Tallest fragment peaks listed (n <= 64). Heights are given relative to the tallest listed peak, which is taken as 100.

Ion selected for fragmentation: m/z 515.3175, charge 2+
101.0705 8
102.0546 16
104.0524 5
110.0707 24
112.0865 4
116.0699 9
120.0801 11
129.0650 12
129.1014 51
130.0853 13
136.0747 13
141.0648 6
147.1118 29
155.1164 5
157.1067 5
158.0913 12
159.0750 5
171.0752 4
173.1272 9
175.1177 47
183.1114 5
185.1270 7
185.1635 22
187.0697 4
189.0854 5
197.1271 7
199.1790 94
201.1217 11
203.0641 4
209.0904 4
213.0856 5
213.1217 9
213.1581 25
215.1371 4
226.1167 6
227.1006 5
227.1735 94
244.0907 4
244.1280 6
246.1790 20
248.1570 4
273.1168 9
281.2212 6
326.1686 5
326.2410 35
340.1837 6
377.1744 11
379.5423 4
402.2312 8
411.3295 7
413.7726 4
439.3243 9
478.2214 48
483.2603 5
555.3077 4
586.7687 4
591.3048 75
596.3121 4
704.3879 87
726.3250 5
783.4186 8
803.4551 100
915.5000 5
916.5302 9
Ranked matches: {"LLVLITSDR": "99%"}
Modified residues: none
Chemical formula: C46H84N12O14
Calculated monoisotopic mass: 1028.6230 Da
Precursor mass error: -2.5 ppm
Explained intensity: 67%
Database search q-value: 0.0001
Source protein: ATP synthase subunit gamma (Bm13860, A0A1I9GD19)
Species: Brugia malayi
Residues whose order the peaks leave open: S7-D8
Identified fragments: 112.0865 -> R-17 immonium, 157.1067 -> y1-18, 158.0913 -> y1-17, 171.0752 -> internal TS-18, 175.1177 -> y1, 185.1635 -> internal LV-28, 189.0854 -> internal TS, 197.1271 -> internal IT-18, 199.1790 -> a2, 203.0641 -> internal SD, 213.1581 -> internal LV, 215.1371 -> internal IT, 227.1735 -> b2, 273.1168 -> y2-17, 326.2410 -> b3, 377.1744 -> y3, 402.2312 -> y7^2, 411.3295 -> a4, 439.3243 -> b4, 478.2214 -> y4, 591.3048 -> y5, 704.3879 -> y6, 803.4551 -> y7, 916.5302 -> y8

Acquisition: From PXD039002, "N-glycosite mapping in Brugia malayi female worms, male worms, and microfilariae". Organism of origin: Brugia malayi. The digesting enzyme was trypsin. What were the spectra measured on? Q Exactive.